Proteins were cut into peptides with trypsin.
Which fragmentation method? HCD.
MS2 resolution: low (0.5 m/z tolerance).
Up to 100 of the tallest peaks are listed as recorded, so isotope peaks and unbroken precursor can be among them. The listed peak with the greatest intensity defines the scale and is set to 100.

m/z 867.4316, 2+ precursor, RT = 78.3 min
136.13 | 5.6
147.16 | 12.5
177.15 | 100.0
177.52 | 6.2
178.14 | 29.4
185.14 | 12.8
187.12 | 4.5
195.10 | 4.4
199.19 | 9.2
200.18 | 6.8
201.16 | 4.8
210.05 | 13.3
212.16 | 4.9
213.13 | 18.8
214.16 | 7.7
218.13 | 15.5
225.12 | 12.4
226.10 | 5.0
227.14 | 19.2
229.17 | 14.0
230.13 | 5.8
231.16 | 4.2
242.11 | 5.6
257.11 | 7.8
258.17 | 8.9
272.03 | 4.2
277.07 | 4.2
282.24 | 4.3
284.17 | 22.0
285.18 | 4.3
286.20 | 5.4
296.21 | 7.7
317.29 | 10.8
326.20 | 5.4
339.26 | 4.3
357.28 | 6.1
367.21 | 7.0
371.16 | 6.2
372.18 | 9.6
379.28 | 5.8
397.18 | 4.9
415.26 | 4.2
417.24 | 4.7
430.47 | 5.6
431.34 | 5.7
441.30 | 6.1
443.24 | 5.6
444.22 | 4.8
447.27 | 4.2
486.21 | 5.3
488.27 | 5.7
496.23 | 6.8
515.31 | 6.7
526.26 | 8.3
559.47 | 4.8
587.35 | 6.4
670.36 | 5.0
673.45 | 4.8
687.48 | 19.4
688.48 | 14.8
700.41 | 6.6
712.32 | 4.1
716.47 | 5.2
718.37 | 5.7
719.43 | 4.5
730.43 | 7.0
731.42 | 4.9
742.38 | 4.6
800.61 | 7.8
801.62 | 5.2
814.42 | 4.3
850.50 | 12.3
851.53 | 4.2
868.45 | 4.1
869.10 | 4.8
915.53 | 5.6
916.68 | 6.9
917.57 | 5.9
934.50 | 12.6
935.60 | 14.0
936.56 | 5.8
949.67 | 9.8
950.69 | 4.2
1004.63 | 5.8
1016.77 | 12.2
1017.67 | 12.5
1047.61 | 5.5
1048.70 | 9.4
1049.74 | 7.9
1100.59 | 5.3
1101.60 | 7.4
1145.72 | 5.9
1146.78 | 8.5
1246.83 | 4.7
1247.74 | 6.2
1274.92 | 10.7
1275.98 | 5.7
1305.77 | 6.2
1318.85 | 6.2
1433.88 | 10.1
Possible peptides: {"(+57.02)-FPDATETDLQELVAK": "65%"}
Measured neutral mass: 1732.849 Da
Explained peaks:
147.16,y1
177.15,a1
218.13,y2
284.17,b2-H2O
317.29,y3
417.24,b3
430.47,y4
488.27,b4
559.47,y5
687.48,y6
700.41,b6-H2O
718.37,b6
800.61,y7
915.53,y8
934.50,b8
1016.77,y9
1047.61,b9
1145.72,y10
1246.83,y11